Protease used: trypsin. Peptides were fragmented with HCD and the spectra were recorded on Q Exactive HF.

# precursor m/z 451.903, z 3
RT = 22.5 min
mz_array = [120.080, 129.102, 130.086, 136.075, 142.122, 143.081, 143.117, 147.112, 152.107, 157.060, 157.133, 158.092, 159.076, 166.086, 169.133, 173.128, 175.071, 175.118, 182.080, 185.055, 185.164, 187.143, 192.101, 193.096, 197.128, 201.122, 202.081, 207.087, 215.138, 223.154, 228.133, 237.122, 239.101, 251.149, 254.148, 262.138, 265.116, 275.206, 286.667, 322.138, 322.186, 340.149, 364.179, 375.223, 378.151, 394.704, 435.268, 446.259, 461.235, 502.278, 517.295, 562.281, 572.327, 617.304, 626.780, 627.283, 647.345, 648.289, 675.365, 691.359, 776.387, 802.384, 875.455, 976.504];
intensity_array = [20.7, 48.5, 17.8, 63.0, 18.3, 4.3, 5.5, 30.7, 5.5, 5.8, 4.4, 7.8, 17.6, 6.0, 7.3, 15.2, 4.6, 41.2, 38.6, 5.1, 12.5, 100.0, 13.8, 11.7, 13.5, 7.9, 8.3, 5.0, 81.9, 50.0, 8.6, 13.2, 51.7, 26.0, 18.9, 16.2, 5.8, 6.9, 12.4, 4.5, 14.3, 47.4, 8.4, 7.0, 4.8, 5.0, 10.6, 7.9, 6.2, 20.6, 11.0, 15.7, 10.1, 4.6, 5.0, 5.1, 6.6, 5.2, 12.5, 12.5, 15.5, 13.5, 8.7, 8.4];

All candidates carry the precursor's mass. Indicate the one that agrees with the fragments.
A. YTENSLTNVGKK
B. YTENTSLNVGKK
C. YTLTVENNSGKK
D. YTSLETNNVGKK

It's C: YTLTVENNSGKK. For the b and y ions, the match counts are 3 for A, 3 for B, 7 for C and 3 for D.

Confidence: very strong
Assigned peaks:
| m/z | ion |
|---|---|
| 136.08 | immonium Y |
| 129.10 | y1-H2O |
| 147.11 | y1 |
| 130.09 | y1-NH3 |
| 776.39 | y7 |
| 237.12 | a2 |
| 875.46 | y8 |
| 976.50 | y9 |
| 275.21 | y2 |
| 647.35 | y6 |
| 461.24 | b4-H2O |
| 265.12 | b2 |